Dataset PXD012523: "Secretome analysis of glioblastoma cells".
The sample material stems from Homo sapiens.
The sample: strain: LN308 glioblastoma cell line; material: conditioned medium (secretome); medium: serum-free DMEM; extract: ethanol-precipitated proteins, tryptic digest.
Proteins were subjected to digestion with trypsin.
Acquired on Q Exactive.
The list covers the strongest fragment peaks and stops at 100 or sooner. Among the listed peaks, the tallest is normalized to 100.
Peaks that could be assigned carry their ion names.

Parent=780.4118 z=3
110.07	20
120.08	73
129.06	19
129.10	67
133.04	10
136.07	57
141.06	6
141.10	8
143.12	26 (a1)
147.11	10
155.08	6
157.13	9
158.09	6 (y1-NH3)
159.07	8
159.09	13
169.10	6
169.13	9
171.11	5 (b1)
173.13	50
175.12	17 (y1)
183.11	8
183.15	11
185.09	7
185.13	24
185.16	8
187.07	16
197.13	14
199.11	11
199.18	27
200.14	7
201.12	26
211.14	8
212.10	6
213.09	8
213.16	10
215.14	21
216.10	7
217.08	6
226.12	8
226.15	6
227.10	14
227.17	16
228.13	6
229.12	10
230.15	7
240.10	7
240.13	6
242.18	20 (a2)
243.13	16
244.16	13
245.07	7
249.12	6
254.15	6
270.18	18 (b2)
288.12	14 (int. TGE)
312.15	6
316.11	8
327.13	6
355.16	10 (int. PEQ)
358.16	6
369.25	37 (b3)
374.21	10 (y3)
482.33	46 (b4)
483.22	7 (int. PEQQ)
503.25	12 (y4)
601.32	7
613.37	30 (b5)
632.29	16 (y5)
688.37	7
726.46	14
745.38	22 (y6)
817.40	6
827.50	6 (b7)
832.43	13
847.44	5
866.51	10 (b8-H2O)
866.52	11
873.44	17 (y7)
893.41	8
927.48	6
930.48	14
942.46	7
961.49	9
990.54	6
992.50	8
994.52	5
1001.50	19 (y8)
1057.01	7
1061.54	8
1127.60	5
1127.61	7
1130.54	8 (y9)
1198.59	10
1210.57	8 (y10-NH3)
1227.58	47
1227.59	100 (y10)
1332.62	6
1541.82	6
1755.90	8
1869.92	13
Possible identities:
#1 [Carbamidomethyl]-IVVLMLTGEVPEQQLEEAQR | 90%
Mods: carbamidomethylation on the N-terminus
Explained intensity: 32%
Bond coverage: 15 of 19
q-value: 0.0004
Protein match: Collagen alpha-3(VI) chain (COL6A3, P12111)
Location: 2738-2757
Protein's organism: Homo sapiens